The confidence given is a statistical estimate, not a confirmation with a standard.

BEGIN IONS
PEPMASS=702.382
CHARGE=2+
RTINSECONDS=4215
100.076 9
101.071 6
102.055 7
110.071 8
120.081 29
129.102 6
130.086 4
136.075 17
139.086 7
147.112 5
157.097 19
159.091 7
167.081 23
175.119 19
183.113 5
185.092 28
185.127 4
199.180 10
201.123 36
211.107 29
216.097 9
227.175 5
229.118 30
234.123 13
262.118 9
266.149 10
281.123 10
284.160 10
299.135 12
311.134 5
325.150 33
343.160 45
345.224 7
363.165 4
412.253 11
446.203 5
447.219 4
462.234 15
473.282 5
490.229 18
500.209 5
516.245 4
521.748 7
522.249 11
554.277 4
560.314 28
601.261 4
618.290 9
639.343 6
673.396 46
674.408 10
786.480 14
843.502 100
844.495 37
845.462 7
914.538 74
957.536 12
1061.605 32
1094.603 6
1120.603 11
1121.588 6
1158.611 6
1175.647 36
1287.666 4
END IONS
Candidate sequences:
#1 (+26.02)-TTNFAGILSQGLR (0.80)
Annotation:
mz,ion
175.119,y1
345.224,y3
473.282,y4
560.314,y5
673.396,y6
786.480,y7
843.502,y8
914.538,y9
1061.605,y10
1175.647,y11
229.118,b2
343.160,b3
490.229,b4
618.290,b6
211.107,b2-H2O
325.150,b3-H2O
601.261,b6-NH3
100.076,a1
201.123,a2
462.234,a4
199.180,internal-IL-CO
216.097,internal-TN
227.175,internal-IL
234.123,internal-NF-CO
262.118,internal-NF
363.165,internal-TNF
101.071,Q immonium
120.081,F immonium

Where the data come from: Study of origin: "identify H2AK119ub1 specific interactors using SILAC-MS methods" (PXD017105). Species: Homo sapiens. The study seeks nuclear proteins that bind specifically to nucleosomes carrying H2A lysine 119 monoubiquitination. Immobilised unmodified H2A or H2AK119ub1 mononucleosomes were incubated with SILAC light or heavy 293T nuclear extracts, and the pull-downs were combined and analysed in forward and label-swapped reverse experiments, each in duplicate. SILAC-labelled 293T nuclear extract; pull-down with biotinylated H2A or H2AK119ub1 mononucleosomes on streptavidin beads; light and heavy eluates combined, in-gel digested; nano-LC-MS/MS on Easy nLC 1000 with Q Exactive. Experimental condition: strain: HEK293T; material: nuclear extract pull-down; extract: mononucleosome pull-down, in-gel digest; bait: H2AK119ub1 mononucleosome and unmodified H2A mononucleosome mixed. Digestion of the proteins employed trypsin. Data were collected with HCD fragmentation on Q Exactive.